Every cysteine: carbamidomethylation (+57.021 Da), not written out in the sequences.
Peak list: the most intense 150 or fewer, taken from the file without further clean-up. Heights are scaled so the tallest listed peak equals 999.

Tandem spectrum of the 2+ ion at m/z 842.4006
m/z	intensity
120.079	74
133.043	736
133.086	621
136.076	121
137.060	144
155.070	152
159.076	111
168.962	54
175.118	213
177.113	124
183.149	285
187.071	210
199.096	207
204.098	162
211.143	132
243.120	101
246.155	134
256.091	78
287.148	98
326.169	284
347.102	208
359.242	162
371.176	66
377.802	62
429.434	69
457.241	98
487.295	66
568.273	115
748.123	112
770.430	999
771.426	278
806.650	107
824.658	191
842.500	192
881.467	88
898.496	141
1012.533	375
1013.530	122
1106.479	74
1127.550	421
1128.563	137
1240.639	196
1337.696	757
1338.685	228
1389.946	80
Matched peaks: 133.043 (imm. C(cam)); 159.076 (a2); 175.118 (y1); 183.149 (int PL-28); 187.071 (b2); 211.143 (int PL); 246.155 (y2); 326.169 (int PLD); 347.102 (b3); 359.242 (y3); 371.176 (int CPL); 487.295 (y4); 568.273 (int PLDNQ); 770.430 (y6); 771.426 (y6+i); 881.467 (y7-17); 898.496 (y7); 1012.533 (y8); 1013.530 (y8+i); 1127.550 (y9); 1128.563 (y9+i); 1240.639 (y10); 1337.696 (y11)
Putative peptide: DACPLDNQPWQLAR [0.99]
Mods: only the fixed ones | Chemical formula: C72H110N22O23S | Theoretical neutral mass: 1682.7835 Da | Error: +1.9 ppm | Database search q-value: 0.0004 | Source protein: RING-box protein HRT1 (HRT1, Q08273) | Location: 105-118 | Protein's organism: Saccharomyces cerevisiae | Neutral mass: 1682.787 Da

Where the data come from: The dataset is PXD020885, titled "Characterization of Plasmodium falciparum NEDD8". The sample was sourced from Saccharomyces cerevisiae. Experimental condition: strain: BY4741; material: anti-HA immunoprecipitate of cell lysate; genotype: rub1 deletion expressing HA-tagged yeast Rub1; treatment: anti-HA immunoprecipitation; medium: YPD; extract: in-gel tryptic digest. The peptides result from digestion with trypsin. Peptides were fragmented with HCD and the spectra were recorded on Q Exactive HF.